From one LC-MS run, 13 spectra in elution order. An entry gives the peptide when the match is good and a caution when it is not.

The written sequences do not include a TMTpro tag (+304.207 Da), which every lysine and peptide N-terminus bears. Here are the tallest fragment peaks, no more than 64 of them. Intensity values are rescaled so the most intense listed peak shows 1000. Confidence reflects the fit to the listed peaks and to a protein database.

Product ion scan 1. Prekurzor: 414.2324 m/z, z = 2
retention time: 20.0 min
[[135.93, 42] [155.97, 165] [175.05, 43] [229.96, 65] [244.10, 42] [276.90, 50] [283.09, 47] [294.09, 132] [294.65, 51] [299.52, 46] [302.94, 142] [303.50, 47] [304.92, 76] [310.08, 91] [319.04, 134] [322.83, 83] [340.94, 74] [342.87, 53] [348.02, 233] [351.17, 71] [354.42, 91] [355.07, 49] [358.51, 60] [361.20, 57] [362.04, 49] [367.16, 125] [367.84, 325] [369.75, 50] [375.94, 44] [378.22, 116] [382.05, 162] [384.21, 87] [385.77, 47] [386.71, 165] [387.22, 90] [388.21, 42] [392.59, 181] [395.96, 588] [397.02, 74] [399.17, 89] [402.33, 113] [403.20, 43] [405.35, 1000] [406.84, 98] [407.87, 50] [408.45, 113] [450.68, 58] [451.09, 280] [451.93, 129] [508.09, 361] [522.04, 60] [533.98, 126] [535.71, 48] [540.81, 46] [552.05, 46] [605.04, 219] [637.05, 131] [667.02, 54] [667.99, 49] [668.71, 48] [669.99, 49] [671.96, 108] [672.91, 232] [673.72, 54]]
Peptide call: no reliable match

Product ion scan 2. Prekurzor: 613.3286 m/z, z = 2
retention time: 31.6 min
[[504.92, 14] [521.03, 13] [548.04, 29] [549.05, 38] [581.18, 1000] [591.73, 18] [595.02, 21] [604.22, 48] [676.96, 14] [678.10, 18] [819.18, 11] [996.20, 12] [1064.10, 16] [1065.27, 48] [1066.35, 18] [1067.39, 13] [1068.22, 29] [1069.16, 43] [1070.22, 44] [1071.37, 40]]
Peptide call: unassigned

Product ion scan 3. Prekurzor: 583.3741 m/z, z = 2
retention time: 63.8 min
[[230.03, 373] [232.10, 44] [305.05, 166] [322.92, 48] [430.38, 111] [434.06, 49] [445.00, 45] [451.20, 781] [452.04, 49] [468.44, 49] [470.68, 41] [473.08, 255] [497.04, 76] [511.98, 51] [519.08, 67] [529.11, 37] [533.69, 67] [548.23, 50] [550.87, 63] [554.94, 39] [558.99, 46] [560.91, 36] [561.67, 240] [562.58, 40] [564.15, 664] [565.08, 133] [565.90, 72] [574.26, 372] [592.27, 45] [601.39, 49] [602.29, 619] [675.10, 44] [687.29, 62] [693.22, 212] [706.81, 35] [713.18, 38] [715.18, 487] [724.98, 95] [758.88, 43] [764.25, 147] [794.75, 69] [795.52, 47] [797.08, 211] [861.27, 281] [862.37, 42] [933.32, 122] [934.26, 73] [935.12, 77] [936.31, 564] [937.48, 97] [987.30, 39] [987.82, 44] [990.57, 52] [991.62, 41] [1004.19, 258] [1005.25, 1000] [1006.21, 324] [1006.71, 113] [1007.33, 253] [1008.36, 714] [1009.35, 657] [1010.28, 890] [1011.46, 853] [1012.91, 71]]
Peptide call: unassigned

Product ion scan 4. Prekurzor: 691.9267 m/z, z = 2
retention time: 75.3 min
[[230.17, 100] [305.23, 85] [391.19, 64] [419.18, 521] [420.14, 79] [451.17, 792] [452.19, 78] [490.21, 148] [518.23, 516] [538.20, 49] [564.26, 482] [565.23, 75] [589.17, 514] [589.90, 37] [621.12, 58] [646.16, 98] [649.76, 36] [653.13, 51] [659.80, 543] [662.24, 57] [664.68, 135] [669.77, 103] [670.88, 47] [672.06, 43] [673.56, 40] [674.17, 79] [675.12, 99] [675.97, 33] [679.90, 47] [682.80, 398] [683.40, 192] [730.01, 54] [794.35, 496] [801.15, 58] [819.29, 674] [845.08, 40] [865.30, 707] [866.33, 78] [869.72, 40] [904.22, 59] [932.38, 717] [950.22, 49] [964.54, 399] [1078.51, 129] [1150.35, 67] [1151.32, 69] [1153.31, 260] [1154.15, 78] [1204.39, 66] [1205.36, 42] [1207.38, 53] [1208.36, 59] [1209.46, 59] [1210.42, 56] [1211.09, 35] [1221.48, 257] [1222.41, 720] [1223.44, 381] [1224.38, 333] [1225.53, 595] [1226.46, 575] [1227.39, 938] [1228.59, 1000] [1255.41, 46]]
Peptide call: NVATEIK
Confidence: 65%
Annotation: [(391.19, "a1"), (419.18, "b1"), (420.14, "b1 13C"), (451.17, "y1"), (452.19, "y1 13C"), (490.21, "a2"), (518.23, "b2"), (564.26, "y2"), (565.23, "y2 13C"), (589.17, "b3"), (662.24, "a4"), (682.80, "p-18(2+)"), (794.35, "y4"), (819.29, "b5"), (865.30, "y5"), (866.33, "y5 13C"), (932.38, "b6"), (964.54, "y6")]

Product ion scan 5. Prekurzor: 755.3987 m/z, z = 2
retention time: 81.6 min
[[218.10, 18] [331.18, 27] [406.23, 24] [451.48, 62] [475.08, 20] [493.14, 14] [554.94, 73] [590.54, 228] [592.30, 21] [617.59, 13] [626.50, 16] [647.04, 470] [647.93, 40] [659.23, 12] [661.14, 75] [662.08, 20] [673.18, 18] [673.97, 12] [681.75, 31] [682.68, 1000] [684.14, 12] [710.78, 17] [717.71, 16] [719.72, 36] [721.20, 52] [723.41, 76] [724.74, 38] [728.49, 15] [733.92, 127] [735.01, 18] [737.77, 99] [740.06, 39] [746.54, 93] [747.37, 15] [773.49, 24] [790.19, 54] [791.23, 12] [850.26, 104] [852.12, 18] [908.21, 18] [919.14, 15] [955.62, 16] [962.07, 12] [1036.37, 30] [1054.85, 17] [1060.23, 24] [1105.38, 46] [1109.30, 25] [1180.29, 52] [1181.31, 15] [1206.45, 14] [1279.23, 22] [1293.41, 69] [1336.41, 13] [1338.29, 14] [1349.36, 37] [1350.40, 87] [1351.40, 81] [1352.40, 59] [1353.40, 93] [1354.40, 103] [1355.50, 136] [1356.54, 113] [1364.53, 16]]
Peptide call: no peptide assigned

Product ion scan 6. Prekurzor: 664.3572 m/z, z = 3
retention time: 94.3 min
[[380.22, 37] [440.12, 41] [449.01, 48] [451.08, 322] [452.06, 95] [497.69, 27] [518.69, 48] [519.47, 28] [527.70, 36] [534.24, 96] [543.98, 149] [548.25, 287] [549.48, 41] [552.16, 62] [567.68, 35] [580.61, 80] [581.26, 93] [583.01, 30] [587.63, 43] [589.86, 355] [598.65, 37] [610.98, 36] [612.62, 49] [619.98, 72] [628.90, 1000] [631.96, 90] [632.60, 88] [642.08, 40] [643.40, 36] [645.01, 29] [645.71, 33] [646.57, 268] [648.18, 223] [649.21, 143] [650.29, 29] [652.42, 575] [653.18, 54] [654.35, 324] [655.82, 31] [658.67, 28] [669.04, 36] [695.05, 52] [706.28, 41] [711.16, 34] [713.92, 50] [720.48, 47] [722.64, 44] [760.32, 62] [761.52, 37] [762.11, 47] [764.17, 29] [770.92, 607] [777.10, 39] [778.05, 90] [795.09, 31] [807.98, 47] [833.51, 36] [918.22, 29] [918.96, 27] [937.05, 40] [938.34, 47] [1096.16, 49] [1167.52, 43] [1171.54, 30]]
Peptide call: ENFIEGTTENTK
Confidence: 75%
Annotation: [(451.08, "y1"), (452.06, "y1 13C"), (527.70, "y7(2+)"), (534.24, "y2-18"), (548.25, "b7(2+) or b2"), (552.16, "y2"), (589.86, "b8-18(2+)"), (648.18, "y3-18"), (654.35, "b9-18(2+)"), (695.05, "b3"), (770.92, "b11(2+)")]

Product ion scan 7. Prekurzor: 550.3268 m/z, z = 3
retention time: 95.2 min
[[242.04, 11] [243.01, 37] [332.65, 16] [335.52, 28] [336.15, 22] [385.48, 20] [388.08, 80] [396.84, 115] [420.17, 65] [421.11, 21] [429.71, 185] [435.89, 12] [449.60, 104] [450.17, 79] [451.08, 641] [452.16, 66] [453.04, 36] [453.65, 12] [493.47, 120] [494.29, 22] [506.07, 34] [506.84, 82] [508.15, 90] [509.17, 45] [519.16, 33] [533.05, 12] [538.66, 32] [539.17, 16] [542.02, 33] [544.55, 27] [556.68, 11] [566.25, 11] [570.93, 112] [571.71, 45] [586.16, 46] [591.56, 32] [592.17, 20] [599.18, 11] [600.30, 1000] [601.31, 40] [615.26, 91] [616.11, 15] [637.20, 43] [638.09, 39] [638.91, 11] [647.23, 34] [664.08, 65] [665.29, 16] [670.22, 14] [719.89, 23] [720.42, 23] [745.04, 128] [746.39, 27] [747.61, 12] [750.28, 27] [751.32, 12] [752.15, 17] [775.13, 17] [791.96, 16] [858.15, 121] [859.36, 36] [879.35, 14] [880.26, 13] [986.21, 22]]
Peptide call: DHLVSREGK
Confidence: 50%
Annotation: [(335.52, "b3(2+)"), (396.84, "y4(2+)"), (420.17, "b1"), (421.11, "b1 13C"), (451.08, "y1"), (452.16, "y1 13C"), (506.84, "b6(2+)"), (508.15, "y2"), (570.93, "b7(2+)"), (600.30, "b8(2+)"), (615.26, "y8(2+)"), (637.20, "y3")]

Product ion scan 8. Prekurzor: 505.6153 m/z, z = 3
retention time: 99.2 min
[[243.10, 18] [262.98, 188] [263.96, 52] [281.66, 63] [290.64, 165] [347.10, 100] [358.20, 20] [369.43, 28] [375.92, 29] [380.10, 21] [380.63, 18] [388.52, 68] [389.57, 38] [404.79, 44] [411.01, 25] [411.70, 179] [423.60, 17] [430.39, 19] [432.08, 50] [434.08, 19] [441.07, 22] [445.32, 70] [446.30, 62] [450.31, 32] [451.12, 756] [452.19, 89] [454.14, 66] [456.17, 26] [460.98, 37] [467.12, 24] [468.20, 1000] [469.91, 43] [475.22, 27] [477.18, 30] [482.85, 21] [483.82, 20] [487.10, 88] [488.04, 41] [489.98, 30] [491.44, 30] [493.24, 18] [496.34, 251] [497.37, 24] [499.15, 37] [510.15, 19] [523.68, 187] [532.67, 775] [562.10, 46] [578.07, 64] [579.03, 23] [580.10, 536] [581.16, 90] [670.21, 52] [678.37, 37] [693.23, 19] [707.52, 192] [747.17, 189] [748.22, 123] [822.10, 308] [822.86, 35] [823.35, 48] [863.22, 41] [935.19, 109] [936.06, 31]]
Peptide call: M(+15.99)NQQNQK
Confidence: 25%
Annotation: [(347.10, "y3(2+)"), (411.70, "b4(2+) or y4(2+)"), (451.12, "y1"), (475.22, "y5(2+)"), (523.68, "b6-18(2+) or y6-17(2+)"), (532.67, "b6(2+) or y6(2+)"), (822.10, "b4")]

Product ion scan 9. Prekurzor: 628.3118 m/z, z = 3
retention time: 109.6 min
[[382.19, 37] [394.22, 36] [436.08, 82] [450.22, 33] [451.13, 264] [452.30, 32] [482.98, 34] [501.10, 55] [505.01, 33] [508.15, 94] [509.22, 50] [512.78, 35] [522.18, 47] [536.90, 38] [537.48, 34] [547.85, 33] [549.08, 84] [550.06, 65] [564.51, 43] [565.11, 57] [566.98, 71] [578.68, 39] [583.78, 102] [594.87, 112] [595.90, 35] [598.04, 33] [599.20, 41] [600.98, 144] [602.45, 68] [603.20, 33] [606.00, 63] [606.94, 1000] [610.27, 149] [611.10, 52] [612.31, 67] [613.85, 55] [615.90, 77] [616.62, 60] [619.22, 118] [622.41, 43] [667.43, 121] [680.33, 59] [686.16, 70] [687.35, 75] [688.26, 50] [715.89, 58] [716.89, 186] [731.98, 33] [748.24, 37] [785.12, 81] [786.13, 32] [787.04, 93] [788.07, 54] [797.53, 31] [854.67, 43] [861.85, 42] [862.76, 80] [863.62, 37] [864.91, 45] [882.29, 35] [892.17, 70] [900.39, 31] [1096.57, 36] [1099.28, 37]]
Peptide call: GM(+15.99)DEETITHLFNR
Confidence: 75%
Annotation: [(436.08, "y3"), (451.13, "y7(2+)"), (508.15, "y12(3+)"), (549.08, "y4"), (667.43, "b9(2+)"), (686.16, "y5"), (787.04, "y6"), (788.07, "y6 13C"), (900.39, "y7")]

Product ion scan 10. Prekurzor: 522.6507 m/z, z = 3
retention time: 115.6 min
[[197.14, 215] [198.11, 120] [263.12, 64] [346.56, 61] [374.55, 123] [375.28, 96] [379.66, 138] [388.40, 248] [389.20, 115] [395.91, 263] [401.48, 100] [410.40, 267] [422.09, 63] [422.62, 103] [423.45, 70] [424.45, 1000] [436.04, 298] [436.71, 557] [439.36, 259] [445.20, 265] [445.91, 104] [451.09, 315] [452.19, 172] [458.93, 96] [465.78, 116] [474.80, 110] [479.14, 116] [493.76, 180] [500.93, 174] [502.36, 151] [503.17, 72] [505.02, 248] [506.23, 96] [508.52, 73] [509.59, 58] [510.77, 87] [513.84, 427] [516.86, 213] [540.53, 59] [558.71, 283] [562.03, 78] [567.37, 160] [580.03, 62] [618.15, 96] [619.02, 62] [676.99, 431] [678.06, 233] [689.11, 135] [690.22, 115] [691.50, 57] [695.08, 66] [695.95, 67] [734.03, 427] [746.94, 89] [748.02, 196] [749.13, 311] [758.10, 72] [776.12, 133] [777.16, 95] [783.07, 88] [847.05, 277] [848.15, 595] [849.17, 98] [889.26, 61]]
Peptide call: no peptide assigned

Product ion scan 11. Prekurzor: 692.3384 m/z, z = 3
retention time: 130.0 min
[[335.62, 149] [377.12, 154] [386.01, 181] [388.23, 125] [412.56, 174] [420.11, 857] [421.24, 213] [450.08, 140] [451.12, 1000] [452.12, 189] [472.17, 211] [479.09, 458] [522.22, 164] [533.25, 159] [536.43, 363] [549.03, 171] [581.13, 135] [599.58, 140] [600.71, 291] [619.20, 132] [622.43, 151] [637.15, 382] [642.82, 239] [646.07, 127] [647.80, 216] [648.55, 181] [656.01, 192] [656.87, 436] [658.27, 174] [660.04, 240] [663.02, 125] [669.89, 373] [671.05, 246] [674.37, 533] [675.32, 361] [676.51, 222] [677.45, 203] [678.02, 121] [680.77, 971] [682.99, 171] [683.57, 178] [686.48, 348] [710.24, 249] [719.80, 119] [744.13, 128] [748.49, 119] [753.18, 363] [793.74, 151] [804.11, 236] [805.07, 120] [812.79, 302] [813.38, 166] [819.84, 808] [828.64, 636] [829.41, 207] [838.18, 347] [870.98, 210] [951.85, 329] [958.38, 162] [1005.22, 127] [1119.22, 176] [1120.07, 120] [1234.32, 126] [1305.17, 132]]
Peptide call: no peptide assigned

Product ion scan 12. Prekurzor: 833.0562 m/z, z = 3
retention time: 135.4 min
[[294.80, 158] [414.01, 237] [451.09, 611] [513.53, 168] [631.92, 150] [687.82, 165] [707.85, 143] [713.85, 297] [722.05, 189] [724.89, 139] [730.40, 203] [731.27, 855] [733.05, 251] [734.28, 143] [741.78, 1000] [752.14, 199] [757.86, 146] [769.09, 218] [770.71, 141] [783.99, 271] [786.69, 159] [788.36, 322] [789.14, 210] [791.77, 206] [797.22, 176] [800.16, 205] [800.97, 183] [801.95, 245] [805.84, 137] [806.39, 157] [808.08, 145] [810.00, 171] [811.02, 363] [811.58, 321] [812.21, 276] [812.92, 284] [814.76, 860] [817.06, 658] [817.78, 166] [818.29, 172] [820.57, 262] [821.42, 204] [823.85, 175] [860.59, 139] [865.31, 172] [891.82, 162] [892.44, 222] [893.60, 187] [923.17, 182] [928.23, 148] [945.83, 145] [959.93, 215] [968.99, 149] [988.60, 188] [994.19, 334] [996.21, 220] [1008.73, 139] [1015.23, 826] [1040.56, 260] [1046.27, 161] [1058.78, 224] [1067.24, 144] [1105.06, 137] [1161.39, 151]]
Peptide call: no confident match

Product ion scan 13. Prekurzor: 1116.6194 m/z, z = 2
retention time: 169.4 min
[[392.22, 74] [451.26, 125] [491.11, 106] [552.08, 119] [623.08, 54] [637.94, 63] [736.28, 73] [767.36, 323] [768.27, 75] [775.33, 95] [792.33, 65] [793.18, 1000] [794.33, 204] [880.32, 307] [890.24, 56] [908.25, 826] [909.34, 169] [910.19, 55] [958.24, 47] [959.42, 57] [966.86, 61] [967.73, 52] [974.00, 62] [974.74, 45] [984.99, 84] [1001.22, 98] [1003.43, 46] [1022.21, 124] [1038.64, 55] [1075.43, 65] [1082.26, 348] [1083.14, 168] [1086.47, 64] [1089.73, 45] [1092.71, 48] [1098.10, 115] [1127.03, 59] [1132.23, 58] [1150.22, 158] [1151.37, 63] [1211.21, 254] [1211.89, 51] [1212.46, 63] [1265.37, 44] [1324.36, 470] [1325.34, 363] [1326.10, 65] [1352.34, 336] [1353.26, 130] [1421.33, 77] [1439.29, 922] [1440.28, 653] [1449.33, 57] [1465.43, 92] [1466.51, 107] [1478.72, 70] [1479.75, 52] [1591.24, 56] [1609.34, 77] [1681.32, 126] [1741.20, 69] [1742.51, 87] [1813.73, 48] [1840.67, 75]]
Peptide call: not identified

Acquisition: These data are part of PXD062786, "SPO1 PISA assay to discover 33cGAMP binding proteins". Species of origin: Bacillus phage SPO1. Experimental condition: material: phage-infected cell lysate; extract: soluble protein after heat treatment (PISA); multiplexed conditions: buffer control, 3′3′-cGAMP 200 µM, 3′3′-cGG 200 µM; heat gradient 48–58 °C. Digested with trypsin. Fragment spectra were generated by CID and measured on Orbitrap Eclipse. Fragments were measured at unit resolution, so match them within 0.5 m/z.